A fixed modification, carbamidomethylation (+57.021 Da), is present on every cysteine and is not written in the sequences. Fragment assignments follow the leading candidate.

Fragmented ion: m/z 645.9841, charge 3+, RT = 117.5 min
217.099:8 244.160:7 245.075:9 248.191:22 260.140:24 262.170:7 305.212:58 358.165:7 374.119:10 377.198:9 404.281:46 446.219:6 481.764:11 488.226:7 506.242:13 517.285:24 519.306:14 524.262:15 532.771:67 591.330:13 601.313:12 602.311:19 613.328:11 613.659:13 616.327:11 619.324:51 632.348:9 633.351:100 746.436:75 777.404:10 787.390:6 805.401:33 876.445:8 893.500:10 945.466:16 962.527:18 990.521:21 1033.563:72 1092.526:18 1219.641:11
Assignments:
244.16	b2-H2O
245.08	int(ED)
248.19	y2
262.17	b2
305.21	y3
374.12	int(EDE)
377.20	b3
404.28	y4
481.76	y9-H3PO4²⁺
488.23	b4-H2O
506.24	b4
517.29	y10-H3PO4²⁺
519.31	y5
591.33	a5
601.31	b5-H2O
613.33	precursor-H3PO4³⁺
613.66	precursor-H3PO4³⁺ M+1
616.33	y6-NH3
619.32	b5
633.35	y6
746.44	y7
777.40	a6
787.39	b6-H2O
805.40	b6
876.45	b7
893.50	y8
945.47	b8-H3PO4
962.53	y9-H3PO4
1033.56	y10-H3PO4
1092.53	b9-H3PO4
1219.64	y11-H3PO4
Assignment: K[+4.0251]EDELWAS[+79.9663]FLNDVGPK[+4.0251] (0.99)
Modifications: a SILAC label on K1, phosphorylation on S8 and a SILAC label on K16; Chemical formula: C84H119[2H]8N20O30P; Share of listed intensity explained: 80%; Species: Homo sapiens; Measured neutral mass: 1934.930 Da

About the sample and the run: Sample source (organism): Homo sapiens. Sample conditions: strain: Jurkat (CD22BBz CAR clone) co-incubated with NALM6; material: cells; time: 15 min co-incubation; extract: phosphopeptides (TiO2 and Fe-NTA enrichment); fraction: high pH fraction 11. Proteins were digested with trypsin. MS2 spectra: HCD, acquired on Q Exactive HF-X.